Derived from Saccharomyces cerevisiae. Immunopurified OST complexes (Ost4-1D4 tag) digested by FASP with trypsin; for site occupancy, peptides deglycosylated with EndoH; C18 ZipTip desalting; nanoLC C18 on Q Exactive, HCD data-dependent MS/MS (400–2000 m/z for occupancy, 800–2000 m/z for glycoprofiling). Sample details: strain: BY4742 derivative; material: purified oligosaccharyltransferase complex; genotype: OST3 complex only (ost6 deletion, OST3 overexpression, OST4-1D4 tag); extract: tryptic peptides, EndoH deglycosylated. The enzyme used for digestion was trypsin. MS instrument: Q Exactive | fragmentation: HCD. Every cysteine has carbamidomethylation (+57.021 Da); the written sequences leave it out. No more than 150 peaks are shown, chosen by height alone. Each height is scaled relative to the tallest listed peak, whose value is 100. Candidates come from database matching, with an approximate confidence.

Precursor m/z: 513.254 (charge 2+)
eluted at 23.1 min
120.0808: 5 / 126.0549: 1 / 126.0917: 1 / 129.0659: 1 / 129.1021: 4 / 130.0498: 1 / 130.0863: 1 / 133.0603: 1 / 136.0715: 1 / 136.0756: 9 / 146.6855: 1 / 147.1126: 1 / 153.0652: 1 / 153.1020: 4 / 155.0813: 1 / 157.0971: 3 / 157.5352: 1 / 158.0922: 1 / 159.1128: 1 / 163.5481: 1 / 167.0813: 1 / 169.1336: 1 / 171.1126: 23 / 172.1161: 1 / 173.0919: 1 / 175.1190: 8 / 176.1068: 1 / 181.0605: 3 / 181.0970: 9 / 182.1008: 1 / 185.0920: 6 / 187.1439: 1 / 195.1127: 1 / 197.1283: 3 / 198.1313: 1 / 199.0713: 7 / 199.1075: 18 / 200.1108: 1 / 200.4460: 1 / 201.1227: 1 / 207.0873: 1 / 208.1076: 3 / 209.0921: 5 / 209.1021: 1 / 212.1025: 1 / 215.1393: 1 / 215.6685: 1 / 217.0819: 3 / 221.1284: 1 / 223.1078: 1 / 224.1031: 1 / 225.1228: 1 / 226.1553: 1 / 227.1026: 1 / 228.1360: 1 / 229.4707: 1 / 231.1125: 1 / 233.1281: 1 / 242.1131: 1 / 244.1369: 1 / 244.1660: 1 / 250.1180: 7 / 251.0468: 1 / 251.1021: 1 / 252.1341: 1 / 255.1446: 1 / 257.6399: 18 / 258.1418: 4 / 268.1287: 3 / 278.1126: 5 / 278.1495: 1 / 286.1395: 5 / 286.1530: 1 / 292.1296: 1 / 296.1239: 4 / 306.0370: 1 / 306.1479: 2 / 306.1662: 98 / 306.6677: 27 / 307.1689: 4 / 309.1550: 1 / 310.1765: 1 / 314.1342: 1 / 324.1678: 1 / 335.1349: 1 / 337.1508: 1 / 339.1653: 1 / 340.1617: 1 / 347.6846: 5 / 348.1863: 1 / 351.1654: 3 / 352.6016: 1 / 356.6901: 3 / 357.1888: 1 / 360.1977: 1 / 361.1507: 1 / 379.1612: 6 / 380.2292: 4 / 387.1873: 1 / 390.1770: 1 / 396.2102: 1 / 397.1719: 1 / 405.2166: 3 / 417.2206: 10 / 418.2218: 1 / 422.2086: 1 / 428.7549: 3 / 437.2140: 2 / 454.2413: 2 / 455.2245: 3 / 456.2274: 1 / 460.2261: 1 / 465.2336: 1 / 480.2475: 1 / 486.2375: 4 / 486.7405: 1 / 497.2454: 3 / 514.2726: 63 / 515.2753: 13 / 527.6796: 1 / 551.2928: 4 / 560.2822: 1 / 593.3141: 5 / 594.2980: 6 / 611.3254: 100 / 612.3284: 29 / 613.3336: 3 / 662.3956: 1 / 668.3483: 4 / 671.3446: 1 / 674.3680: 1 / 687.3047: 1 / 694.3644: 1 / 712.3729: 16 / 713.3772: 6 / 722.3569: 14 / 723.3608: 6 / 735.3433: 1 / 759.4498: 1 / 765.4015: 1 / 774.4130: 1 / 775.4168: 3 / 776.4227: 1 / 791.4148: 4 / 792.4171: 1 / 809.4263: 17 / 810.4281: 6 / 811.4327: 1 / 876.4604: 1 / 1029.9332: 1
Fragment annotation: y1 175.1190, y3 360.1977, y4 417.2206, y5^2 257.6399, y6 611.3254, y6^2 306.1662, y7 712.3729, y7^2 356.6901, y8 809.4263, y8^2 405.2166, b1 130.0498, b2 217.0819, b3 314.1342, y1-17 158.0922, y2-17 286.1530, y5-17 497.2454, y6-17 594.2980, y7-18 694.3644, y7-18^2 347.6846, y8-18 791.4148, y8-18^2 396.2102, b2-18 199.0713, b3-18 296.1239, b4-18 397.1719, a3 286.1395, int. PG 155.0813, int. SP-28 157.0971, int. SP-18 167.0813, int. PT-28 171.1126, int. PT-18 181.0970, int. SP 185.0920, int. PP 195.1127, int. PT 199.1075, int. PGG 212.1025, int. PPG 252.1341, int. PPGG 309.1550, int. PGGQ 340.1617, int. PPGGQ 437.2140, int. PT-28 M+1 172.1161, int. PT-18 M+1 182.1008, int. PT M+1 200.1108, y5^2 M+1 258.1418, y6^2 M+1 306.6677, y6^2 M+2 307.1689, y7-18^2 M+1 348.1863, y7^2 M+1 357.1888, y4 M+1 418.2218, y6 M+1 612.3284, y6 M+2 613.3336, y7 M+1 713.3772, y8-18 M+1 792.4171, y8 M+1 810.4281, y8 M+2 811.4327
Best hit: (+42.01)-SSPTPPGGQR
ID confidence: very high, 99%
Mods: acetylation on the N-terminus
Bonds covered: 8 of 9
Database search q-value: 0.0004
Source protein: Protein transport protein SBH1 (SBH1, P52870)
Neutral mass: 1024.493 Da